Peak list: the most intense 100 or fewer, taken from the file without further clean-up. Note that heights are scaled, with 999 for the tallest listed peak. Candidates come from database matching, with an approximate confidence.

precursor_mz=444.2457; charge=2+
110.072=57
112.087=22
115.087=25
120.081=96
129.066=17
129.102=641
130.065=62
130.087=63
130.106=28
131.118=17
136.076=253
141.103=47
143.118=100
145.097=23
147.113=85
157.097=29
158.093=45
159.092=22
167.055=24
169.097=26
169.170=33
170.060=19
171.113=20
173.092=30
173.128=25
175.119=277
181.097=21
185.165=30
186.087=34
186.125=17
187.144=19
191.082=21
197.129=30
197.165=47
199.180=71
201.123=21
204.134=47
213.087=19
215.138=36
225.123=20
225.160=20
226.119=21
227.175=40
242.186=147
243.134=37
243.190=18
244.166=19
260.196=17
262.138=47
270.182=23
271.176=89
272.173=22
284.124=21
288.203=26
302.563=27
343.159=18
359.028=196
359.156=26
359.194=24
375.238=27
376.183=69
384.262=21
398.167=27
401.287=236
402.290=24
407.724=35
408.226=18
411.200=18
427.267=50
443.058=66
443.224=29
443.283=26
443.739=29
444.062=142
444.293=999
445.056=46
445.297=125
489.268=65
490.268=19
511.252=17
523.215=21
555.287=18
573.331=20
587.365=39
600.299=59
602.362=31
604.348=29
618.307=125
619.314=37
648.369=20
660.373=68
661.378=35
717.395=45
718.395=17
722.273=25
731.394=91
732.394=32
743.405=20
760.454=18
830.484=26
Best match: (cam)-VLELNDK
Confidence: 90%
Formula: C38H66N10O14
Intensity explained: 26%
Bond coverage: 6 of 6
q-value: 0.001
Protein match: Transferrin-like domain-containing protein (GEV33_008718, A0A8J6LC27)
Observed mass: 886.477 Da
Order taken from the database: none
Assignments: 129.102 -> a_1; 242.186 -> a_2; 618.307 -> y_5; 731.394 -> y_6; 147.113 -> y_1; 376.183 -> y_3; 489.268 -> y_4; 130.087 -> y_1-NH3; 600.299 -> y_5-H2O; 262.138 -> y_2; 619.314 -> y_5 iso1; 732.394 -> y_6 iso1; 157.097 -> b_1; 130.106 -> a_1 iso1; 359.156 -> y_3-NH3; 270.182 -> b_2; 490.268 -> y_4 iso1; 243.190 -> a_2 iso1; 343.159 -> LND internal

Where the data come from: Sampled organism(s): Tenebrio molitor. Conditions of this sample: material: ovary; time: 1 days post-eclosion. enzyme=trypsin. Recorded with HCD fragmentation (instrument: Q Exactive HF).